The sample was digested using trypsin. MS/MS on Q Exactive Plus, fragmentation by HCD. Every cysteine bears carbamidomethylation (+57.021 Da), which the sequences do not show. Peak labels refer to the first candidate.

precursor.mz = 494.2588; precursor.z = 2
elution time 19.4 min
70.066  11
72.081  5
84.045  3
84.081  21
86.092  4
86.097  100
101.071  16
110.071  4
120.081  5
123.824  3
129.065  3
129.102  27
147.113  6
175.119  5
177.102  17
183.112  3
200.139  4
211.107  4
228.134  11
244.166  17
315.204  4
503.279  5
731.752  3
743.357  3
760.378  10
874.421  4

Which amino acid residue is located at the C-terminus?
Lysine (K).

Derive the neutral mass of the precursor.
It comes to 986.503 Da, via (m/z − 1.00728) × 2.

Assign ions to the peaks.
ion	m/z
y1 +K	147.113
y2 +P	244.166
y3 +A	315.204
y5 +ST	503.279
y7 +QE	760.378
y8 +N	874.421
b2 +LN	228.134
y1-H2O	129.102
y7-NH3	743.357
b2-NH3	211.107
a2	200.139
imm(P)	70.066
imm(E-H2O)	84.045
imm(K-NH3)	84.081
imm(L/I)	86.097
imm(Q)	101.071

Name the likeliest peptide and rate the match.
1. LNQESTAPK (prob. 0.99)